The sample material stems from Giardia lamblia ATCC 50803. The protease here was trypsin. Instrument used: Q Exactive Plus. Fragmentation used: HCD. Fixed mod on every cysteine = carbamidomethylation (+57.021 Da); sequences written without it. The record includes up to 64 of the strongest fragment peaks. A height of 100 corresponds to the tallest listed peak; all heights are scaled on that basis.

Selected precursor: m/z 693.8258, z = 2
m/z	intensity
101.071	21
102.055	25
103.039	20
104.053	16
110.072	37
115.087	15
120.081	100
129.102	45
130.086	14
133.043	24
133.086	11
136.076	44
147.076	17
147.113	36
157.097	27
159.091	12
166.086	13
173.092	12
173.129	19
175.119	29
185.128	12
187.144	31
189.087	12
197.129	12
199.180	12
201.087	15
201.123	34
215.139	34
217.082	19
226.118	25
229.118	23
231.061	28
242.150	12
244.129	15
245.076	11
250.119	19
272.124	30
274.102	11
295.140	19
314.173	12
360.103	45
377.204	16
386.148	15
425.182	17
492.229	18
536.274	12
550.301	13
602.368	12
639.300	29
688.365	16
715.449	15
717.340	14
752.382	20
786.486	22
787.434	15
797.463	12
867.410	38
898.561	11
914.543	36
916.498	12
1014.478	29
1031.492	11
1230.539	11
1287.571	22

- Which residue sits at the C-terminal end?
  K = lysine.

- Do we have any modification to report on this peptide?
  No, there is none to report.

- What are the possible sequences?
  VGDTFDIFDTEK
Conf.: 0.99

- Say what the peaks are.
    102.055 imm. E
  120.081 imm. F
  129.102 a2
  130.086 y1-NH3
  147.113 y1
  157.097 b2
  244.129 a3
  272.124 b3
  274.102 int. GDT
  377.204 y3
  492.229 y4
  639.300 y5
  752.382 y6
  867.410 y7
  1014.478 y8
  1287.571 y11

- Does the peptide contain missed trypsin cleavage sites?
  No missed sites.

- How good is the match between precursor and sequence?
  Theory gives m/z 693.8248; the error is then +1.4 ppm.

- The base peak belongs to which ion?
  The ion observed at m/z 120.081 is imm. F. It represents the immonium ion of phenylalanine.